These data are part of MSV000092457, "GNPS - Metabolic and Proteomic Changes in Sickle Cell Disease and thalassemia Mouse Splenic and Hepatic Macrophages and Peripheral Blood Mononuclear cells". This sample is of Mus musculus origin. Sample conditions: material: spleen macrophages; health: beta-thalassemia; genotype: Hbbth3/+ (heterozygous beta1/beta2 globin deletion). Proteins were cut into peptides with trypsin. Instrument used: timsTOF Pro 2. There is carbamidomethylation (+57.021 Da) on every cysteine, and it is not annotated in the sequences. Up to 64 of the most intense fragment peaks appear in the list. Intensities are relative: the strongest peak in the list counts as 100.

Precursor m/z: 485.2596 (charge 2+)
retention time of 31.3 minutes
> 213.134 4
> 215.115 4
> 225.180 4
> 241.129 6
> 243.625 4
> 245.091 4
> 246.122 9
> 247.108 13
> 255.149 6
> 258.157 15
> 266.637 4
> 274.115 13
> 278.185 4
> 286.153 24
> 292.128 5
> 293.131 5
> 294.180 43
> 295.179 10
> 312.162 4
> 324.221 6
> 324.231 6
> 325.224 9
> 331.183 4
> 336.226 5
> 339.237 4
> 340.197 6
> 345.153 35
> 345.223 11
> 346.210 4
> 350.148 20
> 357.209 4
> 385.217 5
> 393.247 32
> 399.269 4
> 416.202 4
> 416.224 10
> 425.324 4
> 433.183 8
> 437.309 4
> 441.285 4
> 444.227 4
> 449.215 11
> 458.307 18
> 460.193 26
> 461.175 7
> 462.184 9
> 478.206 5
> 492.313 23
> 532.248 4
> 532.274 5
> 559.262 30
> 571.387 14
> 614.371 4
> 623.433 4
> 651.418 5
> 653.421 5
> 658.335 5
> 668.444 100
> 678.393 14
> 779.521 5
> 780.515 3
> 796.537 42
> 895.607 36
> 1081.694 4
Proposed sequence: QYWVVFK
ID confidence: 0.99
PTMs: none
Theoretical neutral mass: 968.5120 Da
Explained intensity: 29%
Bonds covered: 4 of 6
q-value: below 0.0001
Protein: Fermitin family homolog 3 (Fermt3, Q8K1B8)
Protein positions: 371-377
Measured neutral mass: 968.505 Da
Peak labels: 274.115 -> b2-18 | 292.128 -> b2 | 294.180 -> y2 | 331.183 -> y5-17^2 | 346.210 -> internal VVF | 393.247 -> y3 | 449.215 -> internal YWV | 460.193 -> b3-18 | 461.175 -> b3-17 | 478.206 -> b3 | 492.313 -> y4 | 559.262 -> b4-18 | 658.335 -> b5-18 | 678.393 -> y5
Likely also present: LVTGWVKPIIIGR, 3+, precursor 484.64. Ions: 345.223 -> y3 | 458.307 -> y4 | 571.387 -> y5 | 668.444 -> y6 | 796.537 -> y7 | 895.607 -> y8